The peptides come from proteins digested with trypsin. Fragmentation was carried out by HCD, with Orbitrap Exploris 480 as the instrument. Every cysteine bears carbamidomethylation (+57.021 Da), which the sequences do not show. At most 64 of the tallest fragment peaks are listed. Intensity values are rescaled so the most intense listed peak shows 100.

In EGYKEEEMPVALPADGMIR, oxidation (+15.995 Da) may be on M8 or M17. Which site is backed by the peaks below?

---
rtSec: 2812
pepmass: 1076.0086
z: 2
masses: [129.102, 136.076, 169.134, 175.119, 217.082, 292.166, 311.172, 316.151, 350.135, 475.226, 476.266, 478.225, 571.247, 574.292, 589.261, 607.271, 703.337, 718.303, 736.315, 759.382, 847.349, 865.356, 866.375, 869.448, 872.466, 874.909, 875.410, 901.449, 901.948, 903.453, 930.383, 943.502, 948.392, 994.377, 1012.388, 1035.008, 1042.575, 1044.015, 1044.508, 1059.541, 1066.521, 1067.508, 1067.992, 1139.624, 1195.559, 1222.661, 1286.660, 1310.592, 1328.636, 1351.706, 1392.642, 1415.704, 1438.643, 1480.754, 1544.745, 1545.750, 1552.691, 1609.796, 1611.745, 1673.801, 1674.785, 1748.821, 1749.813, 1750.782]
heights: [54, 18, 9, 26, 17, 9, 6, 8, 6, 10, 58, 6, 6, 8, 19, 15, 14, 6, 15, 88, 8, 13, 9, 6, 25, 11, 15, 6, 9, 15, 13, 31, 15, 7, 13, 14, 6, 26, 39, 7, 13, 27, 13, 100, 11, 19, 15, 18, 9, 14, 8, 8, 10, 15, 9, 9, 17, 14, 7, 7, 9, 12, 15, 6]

Evidence: y4 at 476.266, y7 at 759.382 and y11 at 1139.624. Fits M8. Does not fit M17. So it is M8: EGYKEEEM(ox)PVALPADGMIR.

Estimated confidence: near certain, 99%
Peak labels:
mz,ion
175.119,y1
476.266,y4
759.382,y7
872.466,y8
943.502,y9
1042.575,y10
1139.624,y11
1286.660,y12
1415.704,y13
1544.745,y14
1673.801,y15
901.449,y16^2+
350.135,b3
478.225,b4
607.271,b5
736.315,b6
865.356,b7
1012.388,b8
1392.642,b12
1222.661,y12-64
1351.706,y13-64
1480.754,y14-64
1609.796,y15-64
869.448,y16-64^2+
589.261,b5-18
718.303,b6-18
847.349,b7-18
948.392,b8-64
994.377,b8-18
1328.636,b12-64
1611.745,b15-64
1044.015,parent-64^2+
292.166,int. YK
136.076,immonium Y
901.948,y16^2+ iso1
1044.508,parent-64^2+ iso1
1545.750,y14 iso1